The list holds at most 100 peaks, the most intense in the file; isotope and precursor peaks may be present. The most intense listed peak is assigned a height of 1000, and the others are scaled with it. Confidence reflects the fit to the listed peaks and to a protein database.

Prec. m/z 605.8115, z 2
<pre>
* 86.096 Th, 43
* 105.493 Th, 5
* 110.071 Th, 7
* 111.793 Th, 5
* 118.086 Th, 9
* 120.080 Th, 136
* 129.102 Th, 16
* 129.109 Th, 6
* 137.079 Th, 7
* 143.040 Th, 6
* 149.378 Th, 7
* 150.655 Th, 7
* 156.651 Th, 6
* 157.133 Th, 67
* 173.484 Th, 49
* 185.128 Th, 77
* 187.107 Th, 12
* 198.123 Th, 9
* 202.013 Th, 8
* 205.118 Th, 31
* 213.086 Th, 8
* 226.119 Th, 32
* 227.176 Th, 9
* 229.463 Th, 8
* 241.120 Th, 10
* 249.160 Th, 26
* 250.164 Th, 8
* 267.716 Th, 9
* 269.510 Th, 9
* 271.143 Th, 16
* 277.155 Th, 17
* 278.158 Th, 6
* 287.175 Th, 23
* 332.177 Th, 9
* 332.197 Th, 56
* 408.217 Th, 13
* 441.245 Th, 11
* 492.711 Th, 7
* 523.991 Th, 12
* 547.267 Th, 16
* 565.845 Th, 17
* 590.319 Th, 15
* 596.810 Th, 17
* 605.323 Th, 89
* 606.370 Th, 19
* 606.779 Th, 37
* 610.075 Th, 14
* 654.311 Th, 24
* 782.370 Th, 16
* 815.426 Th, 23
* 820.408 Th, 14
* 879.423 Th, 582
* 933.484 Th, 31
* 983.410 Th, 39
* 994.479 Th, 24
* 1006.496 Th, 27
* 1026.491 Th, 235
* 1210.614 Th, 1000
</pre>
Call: ALFPQKSSM(+15.99)SV
How sure: confident
PTMs: oxidation on M9 | Chemical formula: C53H87N13O17S | Mass error: +1.7 ppm | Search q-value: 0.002 | Precursor neutral mass: 1209.608 Da | Stretches of unproven order: A1-L2, K6-M9
Assigned peaks: 1210.614 precursor, 879.423 y(8), 1026.491 y(9), 120.080 Imm-F, 185.128 b(2), 157.133 a(2), 332.197 b(3), 86.096 Imm-L/I, 226.119 internal-PQ, 205.118 y(2), 1006.496 b(9), 654.311 y(6), 815.426 y(8)-CH4SO, 782.370 y(7), 547.267 b(10)²⁺, 187.107 y(2)-H2O, 441.245 internal-PQKS, 198.123 internal-PQ-CO, 118.086 y(1)

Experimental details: Source organism: Homo sapiens. Recorded for this sample: run type: fraction series; strain: SK-N-MC expressing HLA-A*02:01; material: cells; health: Ewing sarcoma; treatment: untreated; extract: HLA class I peptides (bb7.2 immunoprecipitation); fraction: 10. Protease digestion: not performed. The data come from Orbitrap Fusion.